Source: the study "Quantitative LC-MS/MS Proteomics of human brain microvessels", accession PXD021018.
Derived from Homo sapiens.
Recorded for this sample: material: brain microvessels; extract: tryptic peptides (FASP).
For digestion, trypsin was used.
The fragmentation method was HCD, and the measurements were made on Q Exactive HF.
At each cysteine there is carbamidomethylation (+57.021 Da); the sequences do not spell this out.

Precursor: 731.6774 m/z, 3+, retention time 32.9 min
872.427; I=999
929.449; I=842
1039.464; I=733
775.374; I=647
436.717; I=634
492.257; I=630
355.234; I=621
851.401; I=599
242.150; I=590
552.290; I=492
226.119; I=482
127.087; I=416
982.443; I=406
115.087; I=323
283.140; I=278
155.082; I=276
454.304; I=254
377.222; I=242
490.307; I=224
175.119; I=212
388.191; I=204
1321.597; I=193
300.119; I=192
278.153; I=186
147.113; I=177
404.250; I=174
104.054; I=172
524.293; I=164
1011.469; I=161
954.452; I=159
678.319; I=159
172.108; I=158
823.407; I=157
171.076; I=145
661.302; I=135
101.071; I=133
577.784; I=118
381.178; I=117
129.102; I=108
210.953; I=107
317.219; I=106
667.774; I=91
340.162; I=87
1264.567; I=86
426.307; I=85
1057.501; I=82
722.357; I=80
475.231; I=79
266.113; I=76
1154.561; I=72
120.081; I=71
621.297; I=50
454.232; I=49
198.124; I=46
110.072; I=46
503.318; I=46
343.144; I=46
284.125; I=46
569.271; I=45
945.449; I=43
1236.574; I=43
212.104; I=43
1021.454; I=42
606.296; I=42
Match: RGPP(ox)GAP(ox)GEMGPQGPPGEP(ox)GFR
Match confidence: favoured
Precursor neutral mass: 2192.010 Da
Ions assigned:
* 101.071 = Imm-Q
* 104.054 = Imm-M
* 120.081 = Imm-F
* 127.087 = int(GP-CO)
* 155.082 = int(GP)
* 171.076 = int(P(ox)G)
* 175.119 = y1
* 198.124 = int(PQ-CO)
* 226.119 = int(PQ)
* 266.113 = int(PGE-H2O)
* 283.140 = int(GPQ)
* 284.125 = int(PGE)
* 300.119 = int(P(ox)GE)
* 340.162 = int(GPQG)
* 381.178 = int(PPGE)
* 388.191 = y7++
* 436.717 = y8++
* 475.231 = y4-NH3
* 492.257 = y4
* 524.293 = a6
* 552.290 = b6
* 569.271 = y11-NH3++
* 577.784 = y11++
* 606.296 = y12++
* 621.297 = y5
* 661.302 = b14++
* 678.319 = y6
* 722.357 = b8
* 775.374 = y7
* 823.407 = a9
* 851.401 = b9
* 872.427 = y8
* 929.449 = y9
* 954.452 = a10
* 982.443 = b10
* 1011.469 = a11
* 1021.454 = b11-H2O
* 1039.464 = b11
* 1057.501 = y10
* 1154.561 = y11
* 1236.574 = a13
* 1264.567 = b13
* 1321.597 = b14